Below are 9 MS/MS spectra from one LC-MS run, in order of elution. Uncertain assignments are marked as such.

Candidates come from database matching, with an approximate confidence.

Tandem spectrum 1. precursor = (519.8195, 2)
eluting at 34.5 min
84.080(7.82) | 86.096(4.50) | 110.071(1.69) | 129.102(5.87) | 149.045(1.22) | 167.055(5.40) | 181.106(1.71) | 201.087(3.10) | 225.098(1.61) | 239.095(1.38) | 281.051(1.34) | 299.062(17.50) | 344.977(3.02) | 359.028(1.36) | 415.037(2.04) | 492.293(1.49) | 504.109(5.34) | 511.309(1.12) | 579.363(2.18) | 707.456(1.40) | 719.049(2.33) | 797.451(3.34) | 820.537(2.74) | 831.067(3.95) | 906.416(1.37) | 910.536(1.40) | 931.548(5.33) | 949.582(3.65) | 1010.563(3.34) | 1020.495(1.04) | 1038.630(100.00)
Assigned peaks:
797.451 y(7)
910.536 y(8)
707.456 b(6)
820.537 b(7)
949.582 b(8)
201.087 y(2)-18
511.309 parent-17(2+)
1038.630 parent
84.080 imm. K-17
86.096 imm. L/I
110.071 imm. H
Best match: KLSHKLLEA
Confidence: 0.90
Next best: none found
Precursor error: +1.1 ppm; Share of listed intensity explained: 66%

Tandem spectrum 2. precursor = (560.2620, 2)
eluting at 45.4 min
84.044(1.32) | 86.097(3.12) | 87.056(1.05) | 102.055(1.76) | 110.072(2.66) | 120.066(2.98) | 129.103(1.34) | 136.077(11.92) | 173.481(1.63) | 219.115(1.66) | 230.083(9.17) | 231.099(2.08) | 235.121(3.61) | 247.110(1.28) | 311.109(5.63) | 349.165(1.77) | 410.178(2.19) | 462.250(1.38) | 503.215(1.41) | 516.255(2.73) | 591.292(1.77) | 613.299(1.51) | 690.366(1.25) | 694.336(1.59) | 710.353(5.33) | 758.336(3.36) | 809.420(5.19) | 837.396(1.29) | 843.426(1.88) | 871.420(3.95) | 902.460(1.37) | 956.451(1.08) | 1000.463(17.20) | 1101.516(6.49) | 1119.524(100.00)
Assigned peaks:
120.066 y(1)
613.299 y(5)
710.353 y(6)
809.420 y(7)
956.451 y(8)
311.109 b(2)
410.178 b(3)
758.336 b(6)
871.420 b(7)
1000.463 b(8)
102.055 y(1)-18
231.099 y(2)-18
247.110 b(2)-64
694.336 b(6)-64
843.426 a(7)
1119.524 parent
349.165 int(PHN)
462.250 int(PHNL)
591.292 int(PHNLE)
84.044 imm. E-18
86.097 imm. L/I
87.056 imm. N
110.072 imm. H
136.077 imm. Y
Best match: YM[Oxidation]VPHNLET
Confidence: 0.99
Next best: none found
Precursor error: +2.5 ppm; Share of listed intensity explained: 85%

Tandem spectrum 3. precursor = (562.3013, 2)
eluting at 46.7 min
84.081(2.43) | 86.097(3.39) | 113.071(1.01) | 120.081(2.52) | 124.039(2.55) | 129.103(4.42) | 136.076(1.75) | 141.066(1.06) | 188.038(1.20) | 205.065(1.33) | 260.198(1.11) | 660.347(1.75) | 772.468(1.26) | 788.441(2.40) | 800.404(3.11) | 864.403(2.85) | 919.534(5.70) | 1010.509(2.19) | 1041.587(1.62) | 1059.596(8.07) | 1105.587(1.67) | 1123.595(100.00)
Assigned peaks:
260.198 y(2)
772.468 y(6)
919.534 y(7)
205.065 b(2)
864.403 b(7)
141.066 b(2)-64
800.404 b(7)-64
1123.595 parent
84.081 imm. K-17
86.097 imm. L/I
120.081 imm. F
Best match: GM[Oxidation]FQRLDKL
Confidence: 0.90
Next best: none found
Precursor error: +2.2 ppm; Share of listed intensity explained: 81%

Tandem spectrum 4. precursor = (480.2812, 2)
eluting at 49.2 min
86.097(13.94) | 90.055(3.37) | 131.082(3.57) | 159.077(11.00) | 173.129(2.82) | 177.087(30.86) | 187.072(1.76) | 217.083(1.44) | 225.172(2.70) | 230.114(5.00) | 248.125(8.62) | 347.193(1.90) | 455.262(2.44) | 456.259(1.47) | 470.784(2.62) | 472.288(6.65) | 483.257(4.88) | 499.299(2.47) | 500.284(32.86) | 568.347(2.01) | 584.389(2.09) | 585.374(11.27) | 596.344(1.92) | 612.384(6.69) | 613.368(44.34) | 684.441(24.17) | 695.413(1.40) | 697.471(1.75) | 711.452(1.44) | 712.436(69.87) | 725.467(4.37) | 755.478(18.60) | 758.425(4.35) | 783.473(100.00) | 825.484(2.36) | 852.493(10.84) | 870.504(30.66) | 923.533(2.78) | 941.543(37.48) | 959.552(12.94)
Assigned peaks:
90.055 y(1)
177.087 y(2)
248.125 y(3)
347.193 y(4)
500.284 b(4)
613.368 b(5)
712.436 b(6)
783.473 b(7)
870.504 b(8)
159.077 y(2)-18
230.114 y(3)-18
483.257 b(4)-17
596.344 b(5)-17
695.413 b(6)-17
852.493 b(8)-18
472.288 a(4)
585.374 a(5)
684.441 a(6)
755.478 a(7)
959.552 parent
86.097 imm. L/I
Best match: RLTEIVASA
Confidence: 0.99
Next best: none found
Precursor error: +3.2 ppm; Share of listed intensity explained: 84%

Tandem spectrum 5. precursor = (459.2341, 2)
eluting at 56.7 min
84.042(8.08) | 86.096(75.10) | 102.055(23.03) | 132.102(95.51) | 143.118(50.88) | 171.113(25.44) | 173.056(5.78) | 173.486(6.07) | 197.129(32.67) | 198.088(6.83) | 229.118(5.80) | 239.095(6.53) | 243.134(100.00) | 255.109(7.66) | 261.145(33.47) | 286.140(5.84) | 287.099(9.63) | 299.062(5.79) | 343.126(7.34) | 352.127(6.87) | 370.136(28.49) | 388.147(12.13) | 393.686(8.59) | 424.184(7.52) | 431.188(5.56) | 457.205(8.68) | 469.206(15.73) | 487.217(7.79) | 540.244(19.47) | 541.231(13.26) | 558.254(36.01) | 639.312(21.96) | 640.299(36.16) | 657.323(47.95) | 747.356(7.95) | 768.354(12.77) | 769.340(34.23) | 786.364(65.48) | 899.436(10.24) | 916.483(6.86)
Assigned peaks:
132.102 y(1)
261.145 y(2)
747.356 y(7)
171.113 b(2)
286.140 b(3)
457.205 b(5)
558.254 b(6)
657.323 b(7)
786.364 b(8)
243.134 y(2)-18
540.244 b(6)-18
541.231 b(6)-17
639.312 b(7)-18
640.299 b(7)-17
768.354 b(8)-18
769.340 b(8)-17
143.118 a(2)
173.056 int(DG)
229.118 int(VE)
287.099 int(DGN)
388.147 int(DGNT)
86.096 imm. L/I
102.055 imm. E
Best match: AVDGNTVEL
Confidence: 0.99
Next best: none found
Precursor error: +3.8 ppm; Share of listed intensity explained: 81%

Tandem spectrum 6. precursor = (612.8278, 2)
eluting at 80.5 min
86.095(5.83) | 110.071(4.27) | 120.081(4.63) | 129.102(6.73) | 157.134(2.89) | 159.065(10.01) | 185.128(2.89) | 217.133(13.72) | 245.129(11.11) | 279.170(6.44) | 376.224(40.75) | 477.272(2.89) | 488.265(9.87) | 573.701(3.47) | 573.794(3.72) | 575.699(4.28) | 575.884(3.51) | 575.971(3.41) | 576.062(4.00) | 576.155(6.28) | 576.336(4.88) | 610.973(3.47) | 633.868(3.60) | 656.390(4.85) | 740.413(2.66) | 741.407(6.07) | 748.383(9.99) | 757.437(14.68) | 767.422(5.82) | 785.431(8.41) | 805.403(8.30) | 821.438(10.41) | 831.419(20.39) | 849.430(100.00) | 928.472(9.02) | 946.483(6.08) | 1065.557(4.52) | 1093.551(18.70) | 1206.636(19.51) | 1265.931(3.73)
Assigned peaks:
279.170 y(2)
376.224 y(3)
477.272 y(4)
488.265 b(4)
748.383 b(6)
849.430 b(7)
946.483 b(8)
1093.551 b(9)
785.431 b(7)-64
831.419 b(7)-18
928.472 b(8)-18
821.438 a(7)
1065.557 a(9)
217.133 int(PF-28)
245.129 int(PF)
86.095 imm. L/I
120.081 imm. F
Best match: RLM[Oxidation]APYTPFL
Confidence: 0.99
Next best: none found
Precursor error: +3.1 ppm; Share of listed intensity explained: 68%

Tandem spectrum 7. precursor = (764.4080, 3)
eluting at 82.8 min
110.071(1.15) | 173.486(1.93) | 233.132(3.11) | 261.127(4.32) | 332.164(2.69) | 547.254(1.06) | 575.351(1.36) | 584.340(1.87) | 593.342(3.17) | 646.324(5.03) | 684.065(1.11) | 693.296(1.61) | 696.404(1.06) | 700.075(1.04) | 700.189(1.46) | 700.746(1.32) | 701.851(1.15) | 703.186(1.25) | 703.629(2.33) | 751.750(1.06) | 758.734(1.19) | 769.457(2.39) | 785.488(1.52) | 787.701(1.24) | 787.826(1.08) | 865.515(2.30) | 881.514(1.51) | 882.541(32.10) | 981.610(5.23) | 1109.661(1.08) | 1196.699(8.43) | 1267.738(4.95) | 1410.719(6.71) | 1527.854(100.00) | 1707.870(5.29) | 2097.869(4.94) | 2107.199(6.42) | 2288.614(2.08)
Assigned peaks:
593.342 y(5)
1410.719 y(12)
1707.870 y(15)
584.340 b(7)
881.514 b(10)
758.734 parent-17(3+)
110.071 imm. H
Best match: ALASGLAPTVPQTQDTFPQHVL
Confidence: 0.60
Next best: none found

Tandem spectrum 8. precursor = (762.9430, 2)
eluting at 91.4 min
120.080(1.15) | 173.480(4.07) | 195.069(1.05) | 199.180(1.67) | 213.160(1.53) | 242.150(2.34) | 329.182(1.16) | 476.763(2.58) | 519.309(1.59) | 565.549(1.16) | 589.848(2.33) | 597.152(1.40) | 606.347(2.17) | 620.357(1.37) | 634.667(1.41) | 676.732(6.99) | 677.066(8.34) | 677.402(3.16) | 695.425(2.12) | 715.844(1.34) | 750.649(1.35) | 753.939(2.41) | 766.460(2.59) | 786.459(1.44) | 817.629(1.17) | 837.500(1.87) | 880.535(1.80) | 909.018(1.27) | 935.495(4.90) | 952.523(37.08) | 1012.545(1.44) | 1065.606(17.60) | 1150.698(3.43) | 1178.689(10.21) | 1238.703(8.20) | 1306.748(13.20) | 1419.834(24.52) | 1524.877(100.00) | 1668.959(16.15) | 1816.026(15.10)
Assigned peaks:
695.425 b(7)
766.460 b(8)
837.500 b(9)
952.523 b(10)
476.763 b(10)(2+)
1065.606 b(11)
1178.689 b(12)
589.848 b(12)(2+)
1306.748 b(13)
1419.834 b(14)
329.182 y(3)-18
935.495 b(10)-17
1150.698 a(12)
753.939 parent-18(2+)
1524.877 parent
Best match: RLLGPSAAADILQLS
Confidence: 0.99
Next best: none found
Precursor error: +2.8 ppm; Share of listed intensity explained: 72%

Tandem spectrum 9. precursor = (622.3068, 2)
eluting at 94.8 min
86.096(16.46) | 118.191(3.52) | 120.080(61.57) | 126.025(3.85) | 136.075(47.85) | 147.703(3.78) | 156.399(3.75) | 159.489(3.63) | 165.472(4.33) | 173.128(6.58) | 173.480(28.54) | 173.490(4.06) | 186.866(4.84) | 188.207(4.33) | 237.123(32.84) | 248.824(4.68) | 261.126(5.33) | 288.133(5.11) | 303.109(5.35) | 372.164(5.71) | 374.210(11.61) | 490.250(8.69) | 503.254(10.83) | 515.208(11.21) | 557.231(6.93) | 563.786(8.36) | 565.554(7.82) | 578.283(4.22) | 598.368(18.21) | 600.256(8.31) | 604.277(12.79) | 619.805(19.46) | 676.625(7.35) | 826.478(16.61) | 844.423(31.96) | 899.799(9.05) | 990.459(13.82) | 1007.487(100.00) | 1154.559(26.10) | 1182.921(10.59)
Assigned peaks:
237.123 y(2)
261.126 b(2)
374.210 b(3)
503.254 b(4)
844.423 b(7)
1007.487 b(8)
1154.559 b(9)
990.459 b(8)-17
86.096 imm. L/I
120.080 imm. F
136.075 imm. Y
Best match: M[Oxidation]LIEINNYFA
Confidence: 0.99
Next best: none found
Precursor error: +2.9 ppm; Share of listed intensity explained: 60%

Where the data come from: The sample derives from Homo sapiens. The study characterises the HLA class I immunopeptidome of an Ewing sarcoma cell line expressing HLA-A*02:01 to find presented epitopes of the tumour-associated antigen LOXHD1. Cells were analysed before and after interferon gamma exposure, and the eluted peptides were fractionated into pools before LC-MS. Sample details: run type: fraction series; strain: SK-N-MC expressing HLA-A*02:01; material: cells; health: Ewing sarcoma; treatment: untreated; extract: HLA class I peptides (bb7.2 immunoprecipitation); fraction: 6. The peptides were not produced by a protease digestion step. These spectra were measured on Orbitrap Fusion.